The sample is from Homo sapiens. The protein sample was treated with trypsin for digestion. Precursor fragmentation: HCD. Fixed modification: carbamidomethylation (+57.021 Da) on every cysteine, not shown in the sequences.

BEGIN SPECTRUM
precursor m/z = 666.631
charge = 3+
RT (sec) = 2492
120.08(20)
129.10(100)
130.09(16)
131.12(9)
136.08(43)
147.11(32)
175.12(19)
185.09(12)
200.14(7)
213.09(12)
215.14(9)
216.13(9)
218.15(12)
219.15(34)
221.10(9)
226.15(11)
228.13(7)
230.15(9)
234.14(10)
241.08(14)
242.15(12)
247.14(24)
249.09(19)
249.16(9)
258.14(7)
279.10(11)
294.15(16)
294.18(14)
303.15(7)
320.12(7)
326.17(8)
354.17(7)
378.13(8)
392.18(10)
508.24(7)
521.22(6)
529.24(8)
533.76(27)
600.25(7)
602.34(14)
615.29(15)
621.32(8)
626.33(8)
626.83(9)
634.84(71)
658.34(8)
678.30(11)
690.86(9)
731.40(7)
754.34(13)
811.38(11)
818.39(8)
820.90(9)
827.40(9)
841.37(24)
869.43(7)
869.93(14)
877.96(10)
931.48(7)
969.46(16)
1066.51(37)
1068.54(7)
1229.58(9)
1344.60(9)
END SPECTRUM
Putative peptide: M[Oxidation]TELYDYPKYSCHFK (confidence 99%)
Backbone bonds with an ion: 11 of 14
Protein: Prolyl endopeptidase (PREP, P48147)
Peak annotations:
m/z 129.10: y1-H2O+
m/z 136.08: Imm-Y
m/z 1066.51: y8+
m/z 147.11: y1+
m/z 533.76: y8++
m/z 841.37: y6+
m/z 120.08: Imm-F
m/z 249.09: b2+
m/z 969.46: y7+
m/z 130.09: y1-NH3+
m/z 615.29: y9++
m/z 294.18: y2+
m/z 754.34: y11++
m/z 185.09: b2-CH4SO+
m/z 678.30: y5+
m/z 392.18: internal-LYD
m/z 1344.60: y10+
m/z 1229.58: y9+
m/z 221.10: a2+
m/z 378.13: b3+
m/z 521.22: internal-ELYD